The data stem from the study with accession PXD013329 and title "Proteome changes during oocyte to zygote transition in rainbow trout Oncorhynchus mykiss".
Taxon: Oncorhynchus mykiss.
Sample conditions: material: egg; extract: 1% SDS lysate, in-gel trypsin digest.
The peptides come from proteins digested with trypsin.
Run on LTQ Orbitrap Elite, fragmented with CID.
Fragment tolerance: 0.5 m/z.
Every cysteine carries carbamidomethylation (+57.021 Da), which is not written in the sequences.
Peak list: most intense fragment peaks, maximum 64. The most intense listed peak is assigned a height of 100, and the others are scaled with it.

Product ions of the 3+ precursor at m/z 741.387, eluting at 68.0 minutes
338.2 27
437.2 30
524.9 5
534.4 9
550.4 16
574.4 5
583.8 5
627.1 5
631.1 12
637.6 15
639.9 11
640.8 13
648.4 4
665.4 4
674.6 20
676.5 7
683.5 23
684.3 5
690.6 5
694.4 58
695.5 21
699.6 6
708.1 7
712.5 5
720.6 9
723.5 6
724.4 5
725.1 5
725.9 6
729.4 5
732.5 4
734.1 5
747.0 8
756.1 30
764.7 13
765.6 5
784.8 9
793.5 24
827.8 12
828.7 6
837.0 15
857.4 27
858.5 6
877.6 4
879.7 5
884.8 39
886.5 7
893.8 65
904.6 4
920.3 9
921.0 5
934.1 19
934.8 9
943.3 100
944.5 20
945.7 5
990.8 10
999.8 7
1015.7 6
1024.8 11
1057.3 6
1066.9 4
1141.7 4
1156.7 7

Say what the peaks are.
943.3 b17++, 893.8 b16++, 694.4 y6, 756.1 b13-H2O++, 437.2 y3, 857.4 y7, 338.2 y2, 793.5 b14++, 683.5 b12++, 695.5 y6 isotope, 944.5 y8, 934.1 b17-H2O++, 550.4 y4, 837.0 b15++, 764.7 b13++, 1024.8 b18++, 639.9 b11++, 676.5 y6-H2O, 999.8 y17++, 1156.7 y10, 858.5 y7 isotope, 945.7 y8 isotope

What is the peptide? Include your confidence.
* SHPMLWNTVVLSYGSLVYR	confident, 99%

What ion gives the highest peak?
The peak at m/z 943.3 is assigned to b17++, which represents the first 17 residues (SHPMLWNTVVLSYGSLV), charge 2+.